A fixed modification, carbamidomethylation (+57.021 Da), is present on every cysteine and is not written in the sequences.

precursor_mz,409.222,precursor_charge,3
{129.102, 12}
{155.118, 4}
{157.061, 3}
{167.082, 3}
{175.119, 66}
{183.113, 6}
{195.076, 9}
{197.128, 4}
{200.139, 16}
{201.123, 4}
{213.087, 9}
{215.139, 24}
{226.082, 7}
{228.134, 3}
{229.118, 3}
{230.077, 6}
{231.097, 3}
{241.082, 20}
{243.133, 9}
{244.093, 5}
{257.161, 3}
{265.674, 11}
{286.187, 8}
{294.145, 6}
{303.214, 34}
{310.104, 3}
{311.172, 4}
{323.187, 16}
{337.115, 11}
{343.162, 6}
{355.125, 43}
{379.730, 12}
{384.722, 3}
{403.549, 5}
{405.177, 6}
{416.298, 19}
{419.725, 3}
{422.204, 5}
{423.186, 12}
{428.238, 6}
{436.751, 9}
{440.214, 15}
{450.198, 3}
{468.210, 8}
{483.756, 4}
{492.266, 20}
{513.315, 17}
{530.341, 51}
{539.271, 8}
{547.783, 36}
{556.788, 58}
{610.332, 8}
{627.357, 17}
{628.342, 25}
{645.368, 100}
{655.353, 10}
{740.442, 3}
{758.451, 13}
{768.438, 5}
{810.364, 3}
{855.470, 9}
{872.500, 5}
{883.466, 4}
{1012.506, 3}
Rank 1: LEE(-h2o)NIDNIKR (very likely)
Mods: dehydration on E3; Formula: C52H88N16O18; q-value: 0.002; Source protein: DNA repair protein RAD50 (RAD50, Q92878); Measured neutral mass: 1224.644 Da; Stretches of unproven order: none
Matched peaks: y1 175.119, y3-NH3++ 200.139, int. ID-CO 201.123, int. EE(-h2o)-CO 213.087, a2 215.139, int. E(-h2o)N 226.082, int. NI 228.134, int. ID 229.118, int. DN 230.077, int. EE(-h2o) 241.082, b2 243.133, y4-NH3++ 257.161, y4++ 265.674, y2-NH3 286.187, y2 303.214, y5++ 323.187, int. EE(-h2o)N-H2O 337.115, int. NID 343.162, int. EE(-h2o)N 355.125, y6++ 379.730, precursor-NH3+++ 403.549, y3 416.298, y7-NH3++ 428.238, y7++ 436.751, a4 440.214, b4-H2O 450.198, b4 468.210, y8-NH3++ 483.756, y8++ 492.266, y4-NH3 513.315, y4 530.341, y9-H2O++ 547.783, y9++ 556.788, y5-H2O 627.357, y5-NH3 628.342, y5 645.368, y6-H2O 740.442, y6 758.451, b7 810.364, y7-NH3 855.470, y7 872.500

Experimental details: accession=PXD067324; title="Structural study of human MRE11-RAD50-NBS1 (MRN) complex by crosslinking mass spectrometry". The material is from Homo sapiens. Sample conditions: material: purified recombinant MRN complex with ATM and DNA; strain: Expi293F (expression host); treatment: BS3 crosslinking with 80 bp dsDNA, ATP and ATM; extract: in-gel trypsin digest. The proteins were cleaved with trypsin. The spectra were recorded on Orbitrap Exploris 480. Where isotope peaks gave a fragment's charge, it was converted to its singly charged m/z.